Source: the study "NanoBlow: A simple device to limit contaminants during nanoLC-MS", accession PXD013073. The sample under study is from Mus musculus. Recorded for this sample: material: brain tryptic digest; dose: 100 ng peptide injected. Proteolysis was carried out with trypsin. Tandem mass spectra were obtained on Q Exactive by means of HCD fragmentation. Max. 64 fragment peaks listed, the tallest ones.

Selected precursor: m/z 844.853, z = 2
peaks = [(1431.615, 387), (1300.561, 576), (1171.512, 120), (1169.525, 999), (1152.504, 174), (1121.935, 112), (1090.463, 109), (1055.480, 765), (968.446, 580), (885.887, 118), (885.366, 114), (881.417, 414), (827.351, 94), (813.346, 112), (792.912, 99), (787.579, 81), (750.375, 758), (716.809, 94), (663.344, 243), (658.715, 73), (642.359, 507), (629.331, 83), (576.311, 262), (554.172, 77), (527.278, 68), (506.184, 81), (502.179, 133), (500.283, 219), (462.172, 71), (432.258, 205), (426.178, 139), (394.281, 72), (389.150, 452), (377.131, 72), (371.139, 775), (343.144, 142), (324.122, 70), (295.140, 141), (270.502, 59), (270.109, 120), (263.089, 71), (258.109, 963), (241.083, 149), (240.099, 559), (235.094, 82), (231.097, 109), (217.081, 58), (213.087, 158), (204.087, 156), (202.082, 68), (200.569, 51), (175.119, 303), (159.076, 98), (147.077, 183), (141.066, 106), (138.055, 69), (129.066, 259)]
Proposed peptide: EQMMNSSMSSGSGSLR (99%)
Mods: none; Formula: C63H109N21O27S3; Cleavages seen: 11 of 15; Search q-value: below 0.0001; Source protein: Disks large homolog 3 (Dlg3, P70175); Organism: Mus musculus; Observed mass: 1687.691 Da; Order taken from the database: E1-Q2, G11-S12, G13-L15
Interpreted peaks: 175.119 -> y1+, 202.082 -> NS internal, 235.094 -> MM-CO internal, 240.099 -> b2-H2O+, 241.083 -> b2-NH3+, 258.109 -> b2+, 263.089 -> MM internal, 371.139 -> b3-H2O+, 377.131 -> MMN internal, 389.150 -> b3+, 432.258 -> y4+, 502.179 -> b4-H2O+, 576.311 -> y6+, 663.344 -> y7+, 750.375 -> y8+, 881.417 -> y9+, 968.446 -> y10+, 1055.480 -> y11+, 1152.504 -> y12-NH3+, 1169.525 -> y12+, 1300.561 -> y13+, 1431.615 -> y14+